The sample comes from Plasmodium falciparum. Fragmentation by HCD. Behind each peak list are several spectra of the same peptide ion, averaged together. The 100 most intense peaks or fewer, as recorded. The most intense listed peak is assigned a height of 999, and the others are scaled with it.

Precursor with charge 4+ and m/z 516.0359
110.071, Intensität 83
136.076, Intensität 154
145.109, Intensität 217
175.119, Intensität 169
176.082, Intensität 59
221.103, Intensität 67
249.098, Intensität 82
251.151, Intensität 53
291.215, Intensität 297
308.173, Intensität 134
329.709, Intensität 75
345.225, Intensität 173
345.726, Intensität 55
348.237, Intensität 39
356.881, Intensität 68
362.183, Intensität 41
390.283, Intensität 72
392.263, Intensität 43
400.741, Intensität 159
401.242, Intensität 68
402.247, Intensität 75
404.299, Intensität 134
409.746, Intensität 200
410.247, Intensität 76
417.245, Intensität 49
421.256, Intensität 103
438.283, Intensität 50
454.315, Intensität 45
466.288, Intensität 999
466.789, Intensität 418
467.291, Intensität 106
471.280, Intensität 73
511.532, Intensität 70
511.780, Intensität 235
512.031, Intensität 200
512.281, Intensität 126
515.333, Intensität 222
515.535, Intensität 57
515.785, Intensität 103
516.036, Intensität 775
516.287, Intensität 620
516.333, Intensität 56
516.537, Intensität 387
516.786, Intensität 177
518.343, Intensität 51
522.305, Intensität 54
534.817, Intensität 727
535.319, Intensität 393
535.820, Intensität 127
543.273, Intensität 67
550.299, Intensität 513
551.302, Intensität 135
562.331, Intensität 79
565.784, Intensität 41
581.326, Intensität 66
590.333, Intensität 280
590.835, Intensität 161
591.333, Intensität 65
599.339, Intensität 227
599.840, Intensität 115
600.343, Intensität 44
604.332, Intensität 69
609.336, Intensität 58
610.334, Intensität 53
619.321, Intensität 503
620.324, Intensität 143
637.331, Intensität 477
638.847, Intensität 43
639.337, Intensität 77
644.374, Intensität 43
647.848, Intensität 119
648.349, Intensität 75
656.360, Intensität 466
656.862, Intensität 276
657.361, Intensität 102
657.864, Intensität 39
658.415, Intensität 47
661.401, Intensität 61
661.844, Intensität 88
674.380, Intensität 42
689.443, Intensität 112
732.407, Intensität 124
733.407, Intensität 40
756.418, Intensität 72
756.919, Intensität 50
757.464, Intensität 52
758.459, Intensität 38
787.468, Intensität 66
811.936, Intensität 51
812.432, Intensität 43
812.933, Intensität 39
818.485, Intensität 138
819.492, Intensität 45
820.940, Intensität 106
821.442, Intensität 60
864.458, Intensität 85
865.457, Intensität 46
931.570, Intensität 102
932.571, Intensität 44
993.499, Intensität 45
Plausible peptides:
  (itraq4)-YIESINEHLEK(itraq4)LER (near certain, 99%)
Calculated mass: 2060.1146 Da
Cleavages seen: 12 of 13
Order not fixed by the main ion series: L12-E13
Fragment assignments: 110.071 is imm. H | 136.076 is imm. Y | 145.109 is cleaved tag | 175.119 is y1 | 251.151 is int. HL | 308.173 is b1 | 345.225 is y4++ | 345.726 is y4++ M+1 | 356.881 is y7+++ | 400.741 is y5-H2O++ | 401.242 is y5-H2O++ M+1 | 402.247 is int. EK(itraq4) | 409.746 is y5++ | 410.247 is y5++ M+1 | 417.245 is y3 | 421.256 is b2 | 466.288 is y6++ | 466.789 is y6++ M+1 | 467.291 is y6++ M+2 | 511.532 is p-H2O++++ | 511.780 is p-NH3++++ | 512.031 is p-NH3++++ M+1 | 512.281 is p-NH3++++ M+2 | 515.333 is int. LEK(itraq4) | 516.036 is p++++ | 516.287 is p++++ M+1 | 516.537 is p++++ M+2 | 516.786 is p++++ M+3 | 522.305 is a3 | 534.817 is y7++ | 535.319 is y7++ M+1 | 535.820 is y7++ M+2 | 550.299 is b3 | 551.302 is b3 M+1 | 565.784 is b8++ | 590.333 is y8-H2O++ | 590.835 is y8-H2O++ M+1 | 591.333 is y8-H2O++ M+2 | 599.339 is y8++ | 599.840 is y8++ M+1 | 600.343 is y8++ M+2 | 609.336 is a4 | 619.321 is b4-H2O | 620.324 is b4-H2O M+1 | 637.331 is b4 | 644.374 is int. EK(itraq4)LE | 647.848 is y9-NH3++ | 648.349 is y9-NH3++ M+1 | 656.360 is y9++ | 656.862 is y9++ M+1 | 657.361 is y9++ M+2 | 657.864 is y9++ M+3 | 689.443 is y4 | 732.407 is b5-H2O | 733.407 is b5-H2O M+1 | 756.418 is y11++ | 756.919 is y11++ M+1 | 811.936 is y12-H2O++ | 812.432 is y12-H2O++ M+1 | 812.933 is y12-H2O++ M+2 | 818.485 is y5 | 819.492 is y5 M+1 | 820.940 is y12++ | 821.442 is y12++ M+1 | 864.458 is b6 | 865.457 is b6 M+1 | 931.570 is y6 | 932.571 is y6 M+1 | 993.499 is b7